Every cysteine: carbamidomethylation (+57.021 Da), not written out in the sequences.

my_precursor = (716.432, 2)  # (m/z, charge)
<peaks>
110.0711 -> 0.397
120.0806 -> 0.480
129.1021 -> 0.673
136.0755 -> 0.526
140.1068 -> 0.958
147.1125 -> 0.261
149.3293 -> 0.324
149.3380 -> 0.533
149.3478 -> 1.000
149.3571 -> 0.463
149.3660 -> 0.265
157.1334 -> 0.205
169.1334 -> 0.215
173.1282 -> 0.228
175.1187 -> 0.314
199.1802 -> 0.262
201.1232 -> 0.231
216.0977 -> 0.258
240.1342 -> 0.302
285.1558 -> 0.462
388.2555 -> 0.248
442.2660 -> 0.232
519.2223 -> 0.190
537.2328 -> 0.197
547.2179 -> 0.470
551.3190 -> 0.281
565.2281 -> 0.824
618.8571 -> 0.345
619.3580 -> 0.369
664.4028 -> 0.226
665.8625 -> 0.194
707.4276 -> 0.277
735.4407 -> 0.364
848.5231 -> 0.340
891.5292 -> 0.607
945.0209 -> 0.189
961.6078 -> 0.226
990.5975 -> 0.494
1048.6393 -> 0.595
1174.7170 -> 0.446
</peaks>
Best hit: VANVSLLALYK[Propionyl]GK - 0.90
Formula: C67H114N16O18 | Theoretical neutral mass: 1430.8497 Da | Explained intensity: 29% | Bonds covered: 9 of 12 | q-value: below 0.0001 | Species: Homo sapiens | Observed mass: 1430.849 Da
Annotated peaks:
129.1021	y1-H2O
1048.6393	y9
136.0755	imm(Y)
285.1558	b3
735.4407	y6
848.5231	y7
551.3190	y4
707.4276	precursor-H2O^2
147.1125	y1
388.2555	y3
961.6078	y8
664.4028	y5

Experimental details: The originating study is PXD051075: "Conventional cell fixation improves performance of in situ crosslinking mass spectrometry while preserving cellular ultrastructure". The study's record names Escherichia coli and Homo sapiens. Sample conditions: strain: A549; material: cells; treatment: 4% formaldehyde fixation; dose: 1 mM labeling reagent; time: 30 min labeling; medium: Ham's F-12K with 10% FBS. Protease used: trypsin. The instrument was Orbitrap Eclipse, and the fragmentation method was HCD.